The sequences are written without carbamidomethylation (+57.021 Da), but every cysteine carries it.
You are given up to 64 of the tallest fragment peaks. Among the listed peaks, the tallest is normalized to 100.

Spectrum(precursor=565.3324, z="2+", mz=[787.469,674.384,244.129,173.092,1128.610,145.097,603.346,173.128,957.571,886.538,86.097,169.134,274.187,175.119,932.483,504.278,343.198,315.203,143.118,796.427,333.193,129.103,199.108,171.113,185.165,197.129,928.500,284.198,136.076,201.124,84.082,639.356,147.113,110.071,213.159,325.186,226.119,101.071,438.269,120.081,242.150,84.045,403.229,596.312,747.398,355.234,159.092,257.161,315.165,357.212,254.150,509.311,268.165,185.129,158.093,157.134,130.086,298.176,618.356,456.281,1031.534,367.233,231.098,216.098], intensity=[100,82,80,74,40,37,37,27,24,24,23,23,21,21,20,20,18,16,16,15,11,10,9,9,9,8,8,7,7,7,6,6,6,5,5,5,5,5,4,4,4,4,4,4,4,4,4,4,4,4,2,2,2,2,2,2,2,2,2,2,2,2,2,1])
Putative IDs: {"TAAVLAVTEVR": "secure, 99%"}
Modified residues: none; Formula: C49H88N14O16; Calculated monoisotopic mass: 1128.6503 Da; Precursor error: -0.0 ppm; Share of listed intensity explained: 76%; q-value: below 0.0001; Protein: 60S ribosomal protein L8 (BJF96_g85, A0A2J8CGX8); Protein positions: 196-206; Species: Verticillium dahliae; Measured neutral mass: 1128.650 Da; Order not shown by the fragments: T1-A2
Matched peaks: E-H2O immonium at 84.045, L/I immonium at 86.097, internal AV-CO at 143.118, a2 at 145.097, internal LA-CO at 157.134, y1-NH3 at 158.093, internal AV at 171.113, b2 at 173.092, internal VT-CO at 173.128, y1 at 175.119, internal LA at 185.129, internal VL-CO at 185.165, internal VT at 201.124, internal VL at 213.159, b3-H2O at 226.119, internal TE at 231.098, internal AAV at 242.150, b3 at 244.129, y2-NH3 at 257.161, y2 at 274.187, internal AVL at 284.198, a4 at 315.203, b4-H2O at 325.186, b4 at 343.198, internal AAVL at 355.234, y3 at 403.229, b5-H2O at 438.269, b5 at 456.281, y4 at 504.278, b6-H2O at 509.311, y5 at 603.346, y6 at 674.384, y7 at 787.469, y8 at 886.538, y9 at 957.571

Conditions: Source species: Verticillium dahliae JR2. Sample details: strain: JR2; material: mycelium; medium: potato dextrose medium; time: 72 h growth; extract: GFP-Trap affinity pull-down. Digestion of the proteins employed trypsin. The measurements were made on Q Exactive HF. Charge deconvolution was applied to those fragments whose charge was readable.